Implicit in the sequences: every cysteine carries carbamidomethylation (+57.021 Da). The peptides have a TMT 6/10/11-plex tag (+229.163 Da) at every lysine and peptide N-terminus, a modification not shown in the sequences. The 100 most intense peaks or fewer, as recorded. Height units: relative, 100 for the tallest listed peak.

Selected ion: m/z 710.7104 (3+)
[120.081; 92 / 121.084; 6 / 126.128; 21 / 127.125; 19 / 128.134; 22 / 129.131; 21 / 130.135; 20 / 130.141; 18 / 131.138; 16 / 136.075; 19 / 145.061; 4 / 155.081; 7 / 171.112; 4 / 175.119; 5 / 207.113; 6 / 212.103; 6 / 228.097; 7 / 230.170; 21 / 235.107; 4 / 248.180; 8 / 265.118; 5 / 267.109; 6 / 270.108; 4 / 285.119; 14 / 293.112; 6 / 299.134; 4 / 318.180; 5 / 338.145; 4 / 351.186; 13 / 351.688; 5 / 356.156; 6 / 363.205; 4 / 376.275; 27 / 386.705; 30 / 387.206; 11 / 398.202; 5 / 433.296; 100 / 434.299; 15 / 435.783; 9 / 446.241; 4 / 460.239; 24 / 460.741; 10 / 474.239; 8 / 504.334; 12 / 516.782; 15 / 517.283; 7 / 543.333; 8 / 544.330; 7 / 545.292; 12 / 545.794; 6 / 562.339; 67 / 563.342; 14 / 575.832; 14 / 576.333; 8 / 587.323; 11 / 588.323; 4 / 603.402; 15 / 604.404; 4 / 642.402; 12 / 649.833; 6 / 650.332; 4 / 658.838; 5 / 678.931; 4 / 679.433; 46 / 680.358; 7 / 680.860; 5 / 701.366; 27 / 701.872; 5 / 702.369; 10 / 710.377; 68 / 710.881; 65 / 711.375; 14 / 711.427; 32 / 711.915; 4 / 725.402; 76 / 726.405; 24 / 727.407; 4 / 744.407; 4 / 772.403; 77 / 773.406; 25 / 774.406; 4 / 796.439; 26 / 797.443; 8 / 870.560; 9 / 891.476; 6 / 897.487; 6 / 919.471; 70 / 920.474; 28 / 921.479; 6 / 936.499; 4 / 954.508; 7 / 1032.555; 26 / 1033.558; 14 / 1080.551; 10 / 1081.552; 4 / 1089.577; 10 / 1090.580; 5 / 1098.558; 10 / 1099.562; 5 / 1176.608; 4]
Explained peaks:
120.081 → imm. F
121.084 → imm. F M+1
126.128 → reporter ion
127.125 → reporter ion
128.134 → reporter ion
129.131 → reporter ion
130.135 → reporter ion
130.141 → reporter ion
131.138 → reporter ion
136.075 → imm. Y
145.061 → internal GS
171.112 → internal LG
207.113 → internal AY-CO
230.170 → intact tag
235.107 → internal AY
265.118 → internal YE-CO
293.112 → internal YE
318.180 → internal FLG
363.205 → y_4++
376.275 → y_1
433.296 → y_2
434.299 → y_2 M+1
446.241 → a_2
474.239 → b_2
544.330 → y_3-H2O
562.339 → y_3
563.342 → y_3 M+1
587.323 → b_3
588.323 → b_3 M+1
701.366 → b_4
702.369 → b_4 M+1
725.402 → y_4
726.405 → y_4 M+1
727.407 → y_4 M+2
744.407 → a_5
772.403 → b_5
773.406 → b_5 M+1
774.406 → b_5 M+2
796.439 → y_5
797.443 → y_5 M+1
891.476 → a_6
897.487 → y_6
919.471 → b_6
920.474 → b_6 M+1
921.479 → b_6 M+2
936.499 → y_7-H2O
954.508 → y_7
1032.555 → b_7
1033.558 → b_7 M+1
1080.551 → y_9-H2O
1081.552 → y_9-H2O M+1
1089.577 → b_8
1090.580 → b_8 M+1
1098.558 → y_9
1099.562 → y_9 M+1
1176.608 → b_9
Shortlist:
1. DEINAFLGSGTAYEGK, near certain
Calculated mass: 2129.1046 Da
Error: +2.2 ppm
Explained intensity: 65%
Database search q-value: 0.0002
Protein: Polymer-forming cytoskeletal protein (DQK91_04625, A0A6P1ZJQ1)
Measured neutral mass: 2129.109 Da
Order not fixed by the main ion series: D1-E2

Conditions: Sample origin: Oceanidesulfovibrio marinus. Digestion of the proteins employed trypsin. Fragmentation was carried out by HCD, with Q Exactive Plus as the instrument.